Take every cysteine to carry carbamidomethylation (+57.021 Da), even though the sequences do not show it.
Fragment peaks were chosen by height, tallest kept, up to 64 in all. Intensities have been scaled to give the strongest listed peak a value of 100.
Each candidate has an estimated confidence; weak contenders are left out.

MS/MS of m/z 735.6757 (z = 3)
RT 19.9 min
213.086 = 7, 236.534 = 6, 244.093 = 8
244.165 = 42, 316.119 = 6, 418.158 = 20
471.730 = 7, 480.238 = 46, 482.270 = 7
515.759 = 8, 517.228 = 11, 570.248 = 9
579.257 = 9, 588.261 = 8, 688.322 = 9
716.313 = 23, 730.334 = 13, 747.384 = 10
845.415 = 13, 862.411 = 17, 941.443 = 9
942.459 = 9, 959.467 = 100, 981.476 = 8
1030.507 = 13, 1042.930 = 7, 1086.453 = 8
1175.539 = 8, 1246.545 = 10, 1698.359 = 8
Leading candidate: SSQDVKGEEGSAAPDQHTHPK, 90%
PTMs: none
Mass error: -1.9 ppm
Cleavages seen: 8 of 20
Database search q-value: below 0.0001
From protein: Cyclic nucleotide-gated channel beta-1 (CNGB1, Q14028)
Taxon: Homo sapiens
Neutral mass: 2204.005 Da
Order not shown by the fragments: S1-D4, K6-A12, Q16-H17, T18-H19, P20-K21
Ions assigned: internal PD at 213.086, internal QD at 244.093, y2 at 244.165, b4 at 418.158, y8-NH3^2 at 471.730, y8^2 at 480.238, y4 at 482.270, y9^2 at 515.759, b5 at 517.228, b12-H2O^2 at 579.257, b12^2 at 588.261, internal PDQHTH at 716.313, y6 at 747.384, y7 at 862.411, y8-H2O at 941.443, y8-NH3 at 942.459, y8 at 959.467, y9 at 1030.507, b11-H2O at 1086.453, b12 at 1175.539, b13 at 1246.545

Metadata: Sample from Homo sapiens. Conditions of this sample: material: retinal pigment epithelium, organelle-enriched fraction; clinical group: early AMD (Minnesota Grading System stage 2). Enzyme: trypsin. Which instrument? Orbitrap Fusion Lumos.